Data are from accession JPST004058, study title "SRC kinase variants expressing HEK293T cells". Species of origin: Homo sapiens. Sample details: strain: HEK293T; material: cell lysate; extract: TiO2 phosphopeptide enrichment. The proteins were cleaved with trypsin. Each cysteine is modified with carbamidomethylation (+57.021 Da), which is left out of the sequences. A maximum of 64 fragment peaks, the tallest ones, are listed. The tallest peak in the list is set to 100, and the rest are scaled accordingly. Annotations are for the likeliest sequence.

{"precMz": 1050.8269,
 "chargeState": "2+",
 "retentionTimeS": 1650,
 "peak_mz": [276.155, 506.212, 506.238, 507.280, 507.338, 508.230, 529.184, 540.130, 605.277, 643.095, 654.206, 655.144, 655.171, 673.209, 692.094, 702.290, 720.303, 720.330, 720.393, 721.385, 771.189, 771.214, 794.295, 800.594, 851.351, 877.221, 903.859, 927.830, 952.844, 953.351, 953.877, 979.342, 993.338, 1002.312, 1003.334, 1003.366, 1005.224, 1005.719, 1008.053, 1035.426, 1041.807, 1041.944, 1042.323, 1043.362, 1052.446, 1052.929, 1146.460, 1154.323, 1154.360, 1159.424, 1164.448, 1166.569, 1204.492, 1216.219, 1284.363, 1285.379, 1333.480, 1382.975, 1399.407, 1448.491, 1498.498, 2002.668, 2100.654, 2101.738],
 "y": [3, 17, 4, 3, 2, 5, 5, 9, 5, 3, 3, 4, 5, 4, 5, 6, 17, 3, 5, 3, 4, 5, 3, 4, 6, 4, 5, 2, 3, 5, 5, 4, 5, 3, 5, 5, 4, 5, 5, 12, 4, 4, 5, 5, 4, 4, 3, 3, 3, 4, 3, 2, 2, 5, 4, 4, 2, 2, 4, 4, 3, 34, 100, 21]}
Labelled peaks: 276.155: y2 +EK, 506.212: y4 +DD, 605.277: y5 +V, 720.303: y6 +D, 1035.426: y8 +WE, 1164.448: y9 +E, 540.130: b4, 655.171: b5 +D, 702.290: y6-H2O, 1146.460: y9-H2O, 1154.323: b9-H3PO4, 1041.807: prec-H2O^2+, 1042.323: prec-NH3^2+, 2100.654: prec
Top candidate: S[+79.9663]ENEDDS[+79.9663]EWEDVDDEK [99%]
Modifications: phosphorylation on S1 and phosphorylation on S7
Calculated mass: 2099.6406 Da
Mass error: -0.6 ppm
Share of listed intensity explained: 45%
From protein: Protein LTV1 homolog (LTV1, Q96GA3)
Location: 182-197
Observed mass: 2099.639 Da